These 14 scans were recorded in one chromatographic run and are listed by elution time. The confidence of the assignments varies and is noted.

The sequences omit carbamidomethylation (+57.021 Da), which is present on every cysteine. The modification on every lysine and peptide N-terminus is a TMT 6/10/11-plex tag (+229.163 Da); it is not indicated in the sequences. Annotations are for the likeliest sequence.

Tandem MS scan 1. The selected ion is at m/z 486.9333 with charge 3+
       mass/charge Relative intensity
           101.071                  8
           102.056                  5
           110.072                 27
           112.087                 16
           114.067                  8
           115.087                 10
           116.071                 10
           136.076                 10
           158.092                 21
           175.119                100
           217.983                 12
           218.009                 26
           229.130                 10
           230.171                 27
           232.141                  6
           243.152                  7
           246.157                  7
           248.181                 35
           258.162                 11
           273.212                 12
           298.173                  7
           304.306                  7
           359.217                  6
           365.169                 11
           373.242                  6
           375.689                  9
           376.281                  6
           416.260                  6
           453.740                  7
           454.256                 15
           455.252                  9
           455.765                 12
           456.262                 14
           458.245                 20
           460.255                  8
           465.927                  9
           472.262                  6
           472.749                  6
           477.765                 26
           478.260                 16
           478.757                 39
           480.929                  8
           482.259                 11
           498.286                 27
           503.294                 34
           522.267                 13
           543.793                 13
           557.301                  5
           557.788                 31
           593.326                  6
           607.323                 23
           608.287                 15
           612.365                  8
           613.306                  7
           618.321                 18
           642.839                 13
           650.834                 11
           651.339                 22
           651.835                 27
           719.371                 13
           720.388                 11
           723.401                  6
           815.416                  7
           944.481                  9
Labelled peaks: 175.119 y(1) | 246.157 y(2) | 416.260 y(4) | 503.294 y(5) | 618.321 y(6) | 719.371 y(7) | 944.481 y(9) | 472.749 y(9)^2 | 359.217 b(1) | 258.162 b(2)^2 | 612.365 b(3) | 478.757 b(6)^2 | 522.267 b(7)^2 | 557.788 b(8)^2 | 607.323 b(9)^2 | 642.839 b(10)^2 | 158.092 y(1)-17 | 229.130 y(2)-17 | 498.286 b(2)-17 | 298.173 b(3)-17^2 | 723.401 b(4)-17 | 480.929 precursor-18^3 | 101.071 Q immonium | 102.056 E immonium | 112.087 R-17 immonium | 230.171 intact tag
Likeliest peptide: ERPQTDSAVAR (confidence 0.99)
Mass error: -0.6 ppm
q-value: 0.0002
Measured neutral mass: 1457.778 Da
Stretches of unproven order: none

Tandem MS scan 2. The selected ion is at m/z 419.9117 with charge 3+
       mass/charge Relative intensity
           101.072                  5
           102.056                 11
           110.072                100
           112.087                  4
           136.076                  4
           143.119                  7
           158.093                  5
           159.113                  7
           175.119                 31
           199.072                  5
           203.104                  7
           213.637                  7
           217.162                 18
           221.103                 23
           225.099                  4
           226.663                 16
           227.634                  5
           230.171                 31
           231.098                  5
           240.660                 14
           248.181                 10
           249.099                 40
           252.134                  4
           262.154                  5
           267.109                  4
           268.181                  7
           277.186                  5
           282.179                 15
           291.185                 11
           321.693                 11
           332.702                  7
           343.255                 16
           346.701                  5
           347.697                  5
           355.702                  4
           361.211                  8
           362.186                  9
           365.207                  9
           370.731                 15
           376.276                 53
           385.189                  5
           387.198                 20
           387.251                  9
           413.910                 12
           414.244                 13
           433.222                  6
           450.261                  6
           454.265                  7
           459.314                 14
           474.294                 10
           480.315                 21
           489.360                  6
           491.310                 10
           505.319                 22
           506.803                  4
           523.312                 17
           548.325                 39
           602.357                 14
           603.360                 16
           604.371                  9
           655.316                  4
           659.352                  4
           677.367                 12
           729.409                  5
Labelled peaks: 376.276 y(1) | 489.360 y(2) | 454.265 b(2) | 227.634 b(2)^2 | 385.189 b(5)^2 | 413.910 precursor-18^3 | 102.056 E immonium | 110.072 H immonium | 230.171 intact tag | 414.244 precursor-18^3 13C
Likeliest peptide: SHAEDLK (confidence 0.75)
Measured neutral mass: 1256.713 Da

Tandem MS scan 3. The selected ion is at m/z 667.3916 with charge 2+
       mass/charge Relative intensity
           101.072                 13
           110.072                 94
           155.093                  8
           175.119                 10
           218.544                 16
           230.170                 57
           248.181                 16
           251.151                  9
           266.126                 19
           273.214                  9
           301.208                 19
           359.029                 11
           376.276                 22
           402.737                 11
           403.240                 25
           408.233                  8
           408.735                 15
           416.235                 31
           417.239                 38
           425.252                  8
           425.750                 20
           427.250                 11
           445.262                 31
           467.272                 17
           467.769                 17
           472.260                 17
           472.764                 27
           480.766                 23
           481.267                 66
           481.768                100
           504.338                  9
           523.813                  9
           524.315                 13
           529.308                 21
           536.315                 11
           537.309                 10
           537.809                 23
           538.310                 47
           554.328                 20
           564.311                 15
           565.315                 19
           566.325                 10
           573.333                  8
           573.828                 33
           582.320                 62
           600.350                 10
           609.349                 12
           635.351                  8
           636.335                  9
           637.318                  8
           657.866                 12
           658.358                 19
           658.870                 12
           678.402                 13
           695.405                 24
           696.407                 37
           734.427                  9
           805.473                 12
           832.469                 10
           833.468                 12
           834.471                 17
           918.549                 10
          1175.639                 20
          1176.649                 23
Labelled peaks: 376.276 y(1) | 504.338 y(2) | 734.427 y(4) | 805.473 y(5) | 403.240 y(5)^2 | 918.549 y(6) | 301.208 b(1) | 416.235 b(2) | 529.308 b(3) | 600.350 b(4) | 273.214 a(1) | 658.870 precursor-17^2 | 101.072 Q immonium | 230.170 intact tag
Likeliest peptide: ADLATEQK (confidence 0.90)
Mass error: +2.4 ppm
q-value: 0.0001
Measured neutral mass: 1332.769 Da
Stretches of unproven order: T5-E6

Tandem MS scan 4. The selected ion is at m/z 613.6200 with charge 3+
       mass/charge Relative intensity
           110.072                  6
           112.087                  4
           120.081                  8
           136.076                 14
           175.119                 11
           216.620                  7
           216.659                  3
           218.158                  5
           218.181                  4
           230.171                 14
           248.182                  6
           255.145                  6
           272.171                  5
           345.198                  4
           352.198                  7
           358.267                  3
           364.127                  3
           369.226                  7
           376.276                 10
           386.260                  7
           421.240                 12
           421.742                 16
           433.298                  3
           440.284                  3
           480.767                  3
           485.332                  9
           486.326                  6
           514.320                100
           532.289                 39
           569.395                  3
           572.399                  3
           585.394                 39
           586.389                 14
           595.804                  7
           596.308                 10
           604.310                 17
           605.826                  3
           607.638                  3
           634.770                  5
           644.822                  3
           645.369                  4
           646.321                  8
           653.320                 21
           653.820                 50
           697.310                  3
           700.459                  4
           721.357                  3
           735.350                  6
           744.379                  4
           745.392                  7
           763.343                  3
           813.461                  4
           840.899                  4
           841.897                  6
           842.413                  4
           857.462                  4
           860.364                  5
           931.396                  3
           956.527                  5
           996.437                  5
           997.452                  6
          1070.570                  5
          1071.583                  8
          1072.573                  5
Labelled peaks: 175.119 y(1) | 646.321 b(4) | 745.392 b(5) | 931.396 y(9)-64 | 112.087 R-17 immonium | 230.171 intact tag
Likeliest peptide: AGCQVVAPSDMM[Oxidation]DGR (confidence 0.30); else AGCQVVAPSDM[Oxidation]MDGR (confidence 0.25)
Measured neutral mass: 1837.838 Da

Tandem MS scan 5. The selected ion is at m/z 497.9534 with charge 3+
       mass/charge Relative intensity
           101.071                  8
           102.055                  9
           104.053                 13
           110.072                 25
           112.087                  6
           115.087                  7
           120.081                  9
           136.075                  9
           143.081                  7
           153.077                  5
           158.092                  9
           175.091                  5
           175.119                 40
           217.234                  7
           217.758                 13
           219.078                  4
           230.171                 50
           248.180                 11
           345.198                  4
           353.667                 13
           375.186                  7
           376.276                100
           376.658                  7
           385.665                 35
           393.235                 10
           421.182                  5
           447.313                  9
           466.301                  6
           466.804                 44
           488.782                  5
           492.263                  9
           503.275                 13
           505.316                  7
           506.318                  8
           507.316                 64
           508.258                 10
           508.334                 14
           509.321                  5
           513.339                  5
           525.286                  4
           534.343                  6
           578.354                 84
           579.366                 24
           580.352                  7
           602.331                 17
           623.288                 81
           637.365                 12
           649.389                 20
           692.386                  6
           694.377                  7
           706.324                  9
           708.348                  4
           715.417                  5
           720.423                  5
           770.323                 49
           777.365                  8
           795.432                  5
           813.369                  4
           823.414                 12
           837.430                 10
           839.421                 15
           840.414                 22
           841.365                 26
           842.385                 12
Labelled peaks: 376.276 y(1) | 447.313 y(2) | 534.343 y(3) | 345.198 b(1) | 503.275 b(3) | 602.331 b(4) | 715.417 b(5) | 101.071 Q immonium | 230.171 intact tag
Likeliest peptide: DSAVLDQSAK (confidence 0.90)
Mass error: +2.5 ppm
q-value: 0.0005
Measured neutral mass: 1490.838 Da
Stretches of unproven order: S2-A3, D6-Q7
Likely interfering peptide: YDDM[Oxidation]AAAMK/3 at m/z 497.25, with 507.316 y(2) | 508.258 b(2) | 578.354 y(3) | 623.288 b(3) | 649.389 y(4) | 720.423 y(5) | 770.323 b(4) | 841.365 b(5)

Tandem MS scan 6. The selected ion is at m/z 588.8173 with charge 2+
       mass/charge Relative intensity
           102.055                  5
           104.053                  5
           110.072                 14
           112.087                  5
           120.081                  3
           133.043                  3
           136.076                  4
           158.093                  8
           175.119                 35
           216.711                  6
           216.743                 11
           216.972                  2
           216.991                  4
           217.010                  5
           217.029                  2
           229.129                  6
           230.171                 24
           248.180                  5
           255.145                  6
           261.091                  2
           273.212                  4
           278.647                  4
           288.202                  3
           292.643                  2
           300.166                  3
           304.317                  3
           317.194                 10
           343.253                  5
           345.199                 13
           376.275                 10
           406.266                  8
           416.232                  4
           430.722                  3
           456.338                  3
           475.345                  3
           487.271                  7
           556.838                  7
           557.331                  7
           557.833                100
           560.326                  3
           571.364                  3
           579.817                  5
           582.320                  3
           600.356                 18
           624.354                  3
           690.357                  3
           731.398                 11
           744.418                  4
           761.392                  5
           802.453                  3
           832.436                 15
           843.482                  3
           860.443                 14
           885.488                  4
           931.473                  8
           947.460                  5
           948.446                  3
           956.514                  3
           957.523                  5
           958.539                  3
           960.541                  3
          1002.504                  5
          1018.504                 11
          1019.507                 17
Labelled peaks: 175.119 y(1) | 317.194 y(3) | 690.357 y(6) | 761.392 y(7) | 832.436 y(8) | 345.199 b(1) | 416.232 b(2) | 487.271 b(3) | 600.356 b(4) | 731.398 b(5) | 860.443 b(6) | 931.473 b(7) | 1002.504 b(8) | 158.093 y(1)-17 | 229.129 y(2)-17 | 300.166 y(3)-17 | 579.817 precursor-18^2 | 102.055 E immonium | 104.053 M immonium | 112.087 R-17 immonium | 230.171 intact tag
Likeliest peptide: DAALMEAAR (confidence 0.99)
Mass error: +2.5 ppm
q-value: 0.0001
Measured neutral mass: 1175.620 Da
Stretches of unproven order: none

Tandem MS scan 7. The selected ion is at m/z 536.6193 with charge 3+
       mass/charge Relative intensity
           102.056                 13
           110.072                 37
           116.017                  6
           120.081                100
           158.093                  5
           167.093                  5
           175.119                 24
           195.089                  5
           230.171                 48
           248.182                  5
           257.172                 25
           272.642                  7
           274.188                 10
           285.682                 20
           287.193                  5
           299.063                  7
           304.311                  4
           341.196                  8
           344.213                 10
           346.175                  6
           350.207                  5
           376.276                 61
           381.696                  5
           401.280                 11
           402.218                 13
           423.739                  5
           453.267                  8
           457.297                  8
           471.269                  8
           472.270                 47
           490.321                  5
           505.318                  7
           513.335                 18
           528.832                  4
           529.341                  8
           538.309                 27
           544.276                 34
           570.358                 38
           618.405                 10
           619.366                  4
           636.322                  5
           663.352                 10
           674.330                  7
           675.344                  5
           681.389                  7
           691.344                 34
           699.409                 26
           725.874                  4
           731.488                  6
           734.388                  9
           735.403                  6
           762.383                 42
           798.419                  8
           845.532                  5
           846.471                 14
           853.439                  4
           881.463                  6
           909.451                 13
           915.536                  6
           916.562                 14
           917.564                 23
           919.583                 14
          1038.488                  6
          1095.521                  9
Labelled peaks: 376.276 y(1) | 513.335 y(2) | 257.172 y(2)^2 | 570.358 y(3) | 285.682 y(3)^2 | 699.409 y(4) | 350.207 y(4)^2 | 846.471 y(5) | 423.739 y(5)^2 | 287.193 b(1) | 544.276 b(3) | 691.344 b(4) | 762.383 b(5) | 909.451 b(6) | 1038.488 b(7) | 1095.521 b(8) | 681.389 y(4)-18 | 341.196 y(4)-18^2 | 663.352 a(4) | 734.388 a(5) | 881.463 a(6) | 167.093 int(GH-28) | 195.089 int(GH) | 102.056 E immonium | 110.072 H immonium | 120.081 F immonium | 230.171 intact tag
Likeliest peptide: GPCFAFEGHK (confidence 0.99)
Mass error: +1.8 ppm
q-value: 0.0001
Measured neutral mass: 1606.836 Da
Stretches of unproven order: P2-C3

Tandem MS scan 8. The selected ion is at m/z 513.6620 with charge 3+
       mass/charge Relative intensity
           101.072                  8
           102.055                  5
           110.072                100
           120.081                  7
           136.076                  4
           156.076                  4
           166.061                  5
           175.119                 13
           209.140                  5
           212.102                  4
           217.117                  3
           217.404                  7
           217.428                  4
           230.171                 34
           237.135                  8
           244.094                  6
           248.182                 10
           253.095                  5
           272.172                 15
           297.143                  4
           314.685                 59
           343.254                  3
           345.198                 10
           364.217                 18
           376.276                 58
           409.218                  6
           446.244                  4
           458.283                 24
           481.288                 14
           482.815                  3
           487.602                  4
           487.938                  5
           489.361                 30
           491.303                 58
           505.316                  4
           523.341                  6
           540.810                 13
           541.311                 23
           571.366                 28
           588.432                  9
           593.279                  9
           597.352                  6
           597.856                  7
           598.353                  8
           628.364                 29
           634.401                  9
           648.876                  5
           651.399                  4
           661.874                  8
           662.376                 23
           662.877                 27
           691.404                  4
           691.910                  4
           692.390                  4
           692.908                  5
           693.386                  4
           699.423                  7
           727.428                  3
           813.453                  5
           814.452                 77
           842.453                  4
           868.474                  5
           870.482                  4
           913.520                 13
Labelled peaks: 175.119 y(1) | 272.172 y(2) | 343.254 b(1) | 571.366 b(3) | 634.401 b(7)^2 | 102.055 E immonium | 230.171 intact tag
Likeliest peptide: IIDKPIEPR (confidence 0.90)
Mass error: +2.9 ppm
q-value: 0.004
Measured neutral mass: 1537.964 Da
Stretches of unproven order: I2-D3, K4-E7
Likely interfering peptide: DILQDVHDK/3 at m/z 514.30, with 376.276 y(1) | 458.283 b(2) | 491.303 y(2) | 628.364 y(3) | 699.423 b(4) | 727.428 y(4) | 814.452 b(5) | 842.453 y(5) | 913.520 b(6)

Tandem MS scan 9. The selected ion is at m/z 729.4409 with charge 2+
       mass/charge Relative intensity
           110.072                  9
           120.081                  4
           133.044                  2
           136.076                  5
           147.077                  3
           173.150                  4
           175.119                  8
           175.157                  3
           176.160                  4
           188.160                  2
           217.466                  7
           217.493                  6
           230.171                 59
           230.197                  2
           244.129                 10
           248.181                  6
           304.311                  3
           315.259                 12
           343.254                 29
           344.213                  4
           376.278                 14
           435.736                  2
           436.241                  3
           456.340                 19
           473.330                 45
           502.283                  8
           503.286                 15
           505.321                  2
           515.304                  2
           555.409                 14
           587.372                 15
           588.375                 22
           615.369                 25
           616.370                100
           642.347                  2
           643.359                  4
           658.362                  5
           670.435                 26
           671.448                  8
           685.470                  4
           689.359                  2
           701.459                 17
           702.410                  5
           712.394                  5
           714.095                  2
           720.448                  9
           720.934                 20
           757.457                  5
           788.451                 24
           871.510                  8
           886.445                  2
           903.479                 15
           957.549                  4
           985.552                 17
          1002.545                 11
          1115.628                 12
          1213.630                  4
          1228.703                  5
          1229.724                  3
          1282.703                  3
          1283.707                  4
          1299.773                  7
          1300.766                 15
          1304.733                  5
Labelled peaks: 376.278 y(1) | 473.330 y(2) | 587.372 y(3) | 788.451 y(5) | 903.479 y(6) | 1002.545 y(7) | 1115.628 y(8) | 343.254 b(1) | 456.340 b(2) | 555.409 b(3) | 670.435 b(4) | 871.510 b(6) | 985.552 b(7) | 886.445 y(6)-17 | 315.259 a(1) | 720.934 precursor-17^2 | 230.171 intact tag
Likeliest peptide: LLVDSNNPK (confidence 0.99)
Mass error: +1.2 ppm
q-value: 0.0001
Measured neutral mass: 1456.867 Da
Stretches of unproven order: S5-N6

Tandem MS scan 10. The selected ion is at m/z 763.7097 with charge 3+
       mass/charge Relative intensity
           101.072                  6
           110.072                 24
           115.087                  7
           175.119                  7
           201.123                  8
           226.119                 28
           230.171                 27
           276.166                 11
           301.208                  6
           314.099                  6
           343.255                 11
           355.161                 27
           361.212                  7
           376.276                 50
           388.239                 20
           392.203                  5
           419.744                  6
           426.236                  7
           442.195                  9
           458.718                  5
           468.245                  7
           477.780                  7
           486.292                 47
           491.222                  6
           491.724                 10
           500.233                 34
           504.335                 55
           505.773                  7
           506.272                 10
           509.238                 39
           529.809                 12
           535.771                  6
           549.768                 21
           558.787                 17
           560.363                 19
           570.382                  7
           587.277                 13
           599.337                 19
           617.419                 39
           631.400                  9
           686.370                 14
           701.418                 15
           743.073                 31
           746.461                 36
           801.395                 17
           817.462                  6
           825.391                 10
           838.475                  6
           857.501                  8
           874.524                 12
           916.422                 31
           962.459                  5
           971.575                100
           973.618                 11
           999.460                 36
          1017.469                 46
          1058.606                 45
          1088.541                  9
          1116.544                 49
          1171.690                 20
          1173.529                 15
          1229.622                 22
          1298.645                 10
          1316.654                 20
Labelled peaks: 175.119 y(1) | 276.166 y(2) | 825.391 y(6) | 962.459 y(7) | 587.277 y(9)^2 | 343.255 b(1) | 701.418 b(4) | 838.475 b(5) | 419.744 b(5)^2 | 558.787 b(7)^2 | 110.072 H immonium | 230.171 intact tag
Likeliest peptide: IWTAHYDPNHCFIETR (confidence 0.90)
Mass error: +3.2 ppm
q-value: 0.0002
Measured neutral mass: 2288.107 Da
Stretches of unproven order: W2-A4, Y6-D7, P8-N9, C11-E14
Likely interfering peptide: ASPNSDDTVLSPQELQK/3 at m/z 763.08, with 376.276 y(1) | 388.239 b(2) | 504.335 y(2) | 599.337 b(4) | 617.419 y(3) | 686.370 b(5) | 746.461 y(4) | 801.395 b(6) | 874.524 y(5) | 916.422 b(7) | 971.575 y(6) | 1017.469 b(8) | 1058.606 y(7) | 1171.690 y(8) | 1229.622 b(10) | 1316.654 b(11)

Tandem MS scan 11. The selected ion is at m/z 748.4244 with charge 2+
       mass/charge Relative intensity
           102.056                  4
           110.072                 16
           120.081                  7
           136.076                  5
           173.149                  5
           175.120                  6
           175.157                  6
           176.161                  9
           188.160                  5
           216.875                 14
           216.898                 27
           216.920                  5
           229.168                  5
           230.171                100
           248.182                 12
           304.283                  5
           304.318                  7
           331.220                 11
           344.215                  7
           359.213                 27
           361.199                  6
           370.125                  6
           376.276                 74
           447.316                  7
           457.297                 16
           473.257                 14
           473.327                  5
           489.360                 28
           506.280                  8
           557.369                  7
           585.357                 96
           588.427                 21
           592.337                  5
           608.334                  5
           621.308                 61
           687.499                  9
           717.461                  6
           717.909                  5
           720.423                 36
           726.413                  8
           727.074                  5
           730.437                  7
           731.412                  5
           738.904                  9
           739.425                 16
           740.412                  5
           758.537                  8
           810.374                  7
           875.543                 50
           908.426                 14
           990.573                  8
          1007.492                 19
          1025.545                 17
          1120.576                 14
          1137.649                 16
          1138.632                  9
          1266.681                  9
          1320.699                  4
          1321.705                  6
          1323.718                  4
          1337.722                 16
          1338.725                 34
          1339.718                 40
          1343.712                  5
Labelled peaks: 376.276 y(1) | 489.360 y(2) | 588.427 y(3) | 717.461 y(4) | 875.543 y(6) | 990.573 y(7) | 1137.649 y(8) | 359.213 b(1) | 506.280 b(2) | 621.308 b(3) | 908.426 b(6) | 1007.492 b(7) | 1120.576 b(8) | 331.220 a(1) | 739.425 precursor-18^2 | 102.056 E immonium | 120.081 F immonium | 230.171 intact tag
Likeliest peptide: EFDGTEVLK (confidence 0.99)
Mass error: +0.5 ppm
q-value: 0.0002
Measured neutral mass: 1494.834 Da
Stretches of unproven order: G4-T5

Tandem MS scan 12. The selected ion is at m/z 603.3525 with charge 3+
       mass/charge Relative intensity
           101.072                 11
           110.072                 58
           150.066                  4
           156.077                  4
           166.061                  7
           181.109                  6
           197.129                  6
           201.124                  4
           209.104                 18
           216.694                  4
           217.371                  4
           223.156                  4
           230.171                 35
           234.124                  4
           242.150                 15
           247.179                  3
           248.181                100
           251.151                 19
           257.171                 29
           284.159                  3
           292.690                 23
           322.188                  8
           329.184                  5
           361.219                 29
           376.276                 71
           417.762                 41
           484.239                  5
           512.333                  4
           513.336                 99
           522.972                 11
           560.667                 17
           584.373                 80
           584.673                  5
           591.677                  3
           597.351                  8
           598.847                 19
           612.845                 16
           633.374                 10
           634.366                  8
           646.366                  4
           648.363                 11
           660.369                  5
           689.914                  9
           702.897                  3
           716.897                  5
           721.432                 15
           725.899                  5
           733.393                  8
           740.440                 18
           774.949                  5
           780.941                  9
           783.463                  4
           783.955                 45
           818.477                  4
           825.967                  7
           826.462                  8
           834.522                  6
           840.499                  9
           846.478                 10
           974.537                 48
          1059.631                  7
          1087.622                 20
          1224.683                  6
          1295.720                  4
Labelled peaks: 376.276 y(1) | 513.336 y(2) | 257.171 y(2)^2 | 584.373 y(3) | 292.690 y(3)^2 | 597.351 precursor-18^3 | 322.188 int(IAH) | 110.072 H immonium | 230.171 intact tag
Likeliest peptide: STAYSALTSIAHK (confidence 0.75)
Measured neutral mass: 1807.036 Da

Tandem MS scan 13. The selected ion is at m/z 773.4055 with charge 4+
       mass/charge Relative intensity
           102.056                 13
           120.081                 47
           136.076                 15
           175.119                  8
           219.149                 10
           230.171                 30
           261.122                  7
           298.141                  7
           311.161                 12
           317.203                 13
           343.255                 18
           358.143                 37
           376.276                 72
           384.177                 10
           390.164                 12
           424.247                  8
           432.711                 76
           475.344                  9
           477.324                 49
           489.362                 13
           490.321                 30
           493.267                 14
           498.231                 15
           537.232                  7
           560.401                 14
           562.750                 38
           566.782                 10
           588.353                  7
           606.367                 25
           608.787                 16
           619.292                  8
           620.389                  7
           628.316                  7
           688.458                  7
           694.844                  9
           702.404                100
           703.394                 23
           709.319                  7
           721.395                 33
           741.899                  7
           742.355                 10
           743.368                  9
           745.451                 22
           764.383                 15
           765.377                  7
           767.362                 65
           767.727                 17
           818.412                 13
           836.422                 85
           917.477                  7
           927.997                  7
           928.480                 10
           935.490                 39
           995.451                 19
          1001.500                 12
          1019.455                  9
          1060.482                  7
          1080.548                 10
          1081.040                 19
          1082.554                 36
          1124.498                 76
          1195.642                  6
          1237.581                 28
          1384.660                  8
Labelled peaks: 376.276 y(1) | 489.362 y(2) | 560.401 y(3) | 688.458 y(4) | 628.316 b(4) | 742.355 b(5) | 1019.455 b(7) | 424.247 b(2)-18 | 317.203 a(1) | 102.056 E immonium | 136.076 Y immonium | 230.171 intact tag
Likeliest peptide: DPGENYNLLDSTEEVSPEALQALK (confidence 0.90)
Mass error: +3.8 ppm
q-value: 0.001
Measured neutral mass: 3089.593 Da
Stretches of unproven order: D1-E4, Y6-N7, L8-L20
Likely interfering peptide: FM[Oxidation]QDPMEIFVDDETK/3 at m/z 773.72, with 477.324 y(2) | 606.367 y(3) | 721.395 y(4) | 767.362 b(4) | 836.422 y(5) | 935.490 y(6) | 995.451 b(6) | 1082.554 y(7) | 1124.498 b(7) | 1195.642 y(8) | 1237.581 b(8) | 1384.660 b(9)

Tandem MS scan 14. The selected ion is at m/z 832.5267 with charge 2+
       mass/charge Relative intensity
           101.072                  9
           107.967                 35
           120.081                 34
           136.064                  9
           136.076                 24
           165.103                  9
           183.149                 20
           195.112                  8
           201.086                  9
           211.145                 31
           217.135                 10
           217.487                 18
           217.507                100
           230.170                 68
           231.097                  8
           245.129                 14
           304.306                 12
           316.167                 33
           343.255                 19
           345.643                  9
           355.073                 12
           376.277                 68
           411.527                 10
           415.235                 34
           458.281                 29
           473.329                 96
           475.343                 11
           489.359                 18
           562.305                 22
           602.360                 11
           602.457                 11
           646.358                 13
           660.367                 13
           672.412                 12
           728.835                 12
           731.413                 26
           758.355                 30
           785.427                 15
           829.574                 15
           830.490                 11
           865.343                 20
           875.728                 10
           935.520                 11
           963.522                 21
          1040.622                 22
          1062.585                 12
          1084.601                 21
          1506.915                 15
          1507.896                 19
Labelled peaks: 376.277 y(1) | 489.359 y(2) | 829.574 y(5) | 343.255 b(1) | 458.281 b(2) | 672.412 b(4) | 963.522 b(6) | 1062.585 b(7) | 101.072 Q immonium | 136.076 Y immonium | 230.170 intact tag
Likeliest peptide: LDTIYQVLLK (confidence 0.99)
Mass error: +3.8 ppm
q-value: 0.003
Measured neutral mass: 1663.039 Da
Stretches of unproven order: T3-I4

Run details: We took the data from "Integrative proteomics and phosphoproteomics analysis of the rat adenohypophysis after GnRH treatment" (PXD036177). The origin of the sample is Rattus norvegicus. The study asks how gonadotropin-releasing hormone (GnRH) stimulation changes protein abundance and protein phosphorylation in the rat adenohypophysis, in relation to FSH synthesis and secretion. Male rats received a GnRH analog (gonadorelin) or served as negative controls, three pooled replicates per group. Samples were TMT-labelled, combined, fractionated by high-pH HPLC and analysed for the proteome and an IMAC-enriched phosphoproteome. The sample: material: adenohypophysis; multiplexed conditions: negative control and GnRH (gonadorelin) treated. Digestion was done with trypsin. MS2 spectra: HCD, acquired on Q Exactive HF.